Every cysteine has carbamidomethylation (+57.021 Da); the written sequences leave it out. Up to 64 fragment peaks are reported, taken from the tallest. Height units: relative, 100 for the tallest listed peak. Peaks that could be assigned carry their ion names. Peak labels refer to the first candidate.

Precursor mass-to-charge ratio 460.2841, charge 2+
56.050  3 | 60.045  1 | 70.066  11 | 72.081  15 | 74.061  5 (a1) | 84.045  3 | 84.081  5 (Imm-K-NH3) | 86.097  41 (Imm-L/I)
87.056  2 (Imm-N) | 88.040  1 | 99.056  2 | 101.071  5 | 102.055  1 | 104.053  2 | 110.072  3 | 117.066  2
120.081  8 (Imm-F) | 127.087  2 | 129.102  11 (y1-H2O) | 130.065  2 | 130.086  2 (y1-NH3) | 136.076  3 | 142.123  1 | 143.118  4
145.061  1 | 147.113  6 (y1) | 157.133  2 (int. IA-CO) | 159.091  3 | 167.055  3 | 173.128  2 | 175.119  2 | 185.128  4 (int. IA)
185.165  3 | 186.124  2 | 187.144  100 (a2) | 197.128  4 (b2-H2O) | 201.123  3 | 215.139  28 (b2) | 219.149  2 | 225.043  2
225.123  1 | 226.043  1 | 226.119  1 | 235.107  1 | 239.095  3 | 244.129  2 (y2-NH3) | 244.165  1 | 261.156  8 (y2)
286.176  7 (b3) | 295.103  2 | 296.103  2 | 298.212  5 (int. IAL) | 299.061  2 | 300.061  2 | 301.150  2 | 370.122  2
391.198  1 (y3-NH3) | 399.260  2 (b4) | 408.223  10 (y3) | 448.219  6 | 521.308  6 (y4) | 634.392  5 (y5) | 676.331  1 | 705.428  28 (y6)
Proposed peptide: TIALIFNK
Certainty: secure
Mods: none; Elemental formula: C44H74N10O11; Theoretical neutral mass: 918.5539 Da; Precursor error: -0.2 ppm; Bonds covered: 6 of 7; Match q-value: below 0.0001; From protein: ornithine carbamoyltransferase (CNAG_02812, J9VKE2); Position in protein: 82-89; Species: Cryptococcus neoformans

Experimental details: Source organism: Cryptococcus neoformans VNI. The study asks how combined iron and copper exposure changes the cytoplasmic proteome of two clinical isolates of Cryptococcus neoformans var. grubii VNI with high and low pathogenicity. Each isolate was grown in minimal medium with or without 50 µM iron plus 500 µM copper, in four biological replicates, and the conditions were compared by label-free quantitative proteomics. Sample details: strain: clinical isolate 2807 (VNI); material: cytoplasmic protein extract of yeast cells; medium: minimal medium. Digestion: trypsin. Spectra from Q Exactive HF.